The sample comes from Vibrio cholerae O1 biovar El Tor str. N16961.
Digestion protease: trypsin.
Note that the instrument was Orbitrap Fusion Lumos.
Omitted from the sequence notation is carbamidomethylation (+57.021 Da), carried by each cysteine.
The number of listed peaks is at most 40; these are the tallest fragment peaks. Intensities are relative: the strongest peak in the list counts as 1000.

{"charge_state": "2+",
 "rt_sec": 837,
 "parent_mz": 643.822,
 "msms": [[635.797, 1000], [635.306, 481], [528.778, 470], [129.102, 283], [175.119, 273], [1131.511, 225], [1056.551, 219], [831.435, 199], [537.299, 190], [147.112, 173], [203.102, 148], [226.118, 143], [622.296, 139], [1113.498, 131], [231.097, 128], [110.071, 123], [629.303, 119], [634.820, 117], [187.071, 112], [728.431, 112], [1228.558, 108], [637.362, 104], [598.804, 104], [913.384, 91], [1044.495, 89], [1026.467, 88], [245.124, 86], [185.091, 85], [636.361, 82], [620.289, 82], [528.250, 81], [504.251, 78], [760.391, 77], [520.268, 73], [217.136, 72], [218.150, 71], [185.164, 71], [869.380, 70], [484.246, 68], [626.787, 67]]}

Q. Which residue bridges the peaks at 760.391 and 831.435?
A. gap=71.044; residue=alanine (A); residue mass=71.037

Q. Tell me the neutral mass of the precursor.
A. 1285.629 Da, where the mass equals 2 times (m/z − 1.00728).

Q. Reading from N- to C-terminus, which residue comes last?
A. Lysine (K).

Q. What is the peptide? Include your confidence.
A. TEPQAYIHEAK
Estimated confidence: almost certain

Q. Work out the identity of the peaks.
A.
  147.112 y1+
  218.150 y2+
  484.246 y4+
  760.391 y6+
  831.435 y7+
  1056.551 y9+
  528.778 y9++
  231.097 b2+
  129.102 y1-H2O+
  520.268 y9-NH3++
  203.102 a2+
  634.820 prec-H2O++
  635.306 prec-NH3++
  110.071 imm(H)

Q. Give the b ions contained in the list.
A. b2.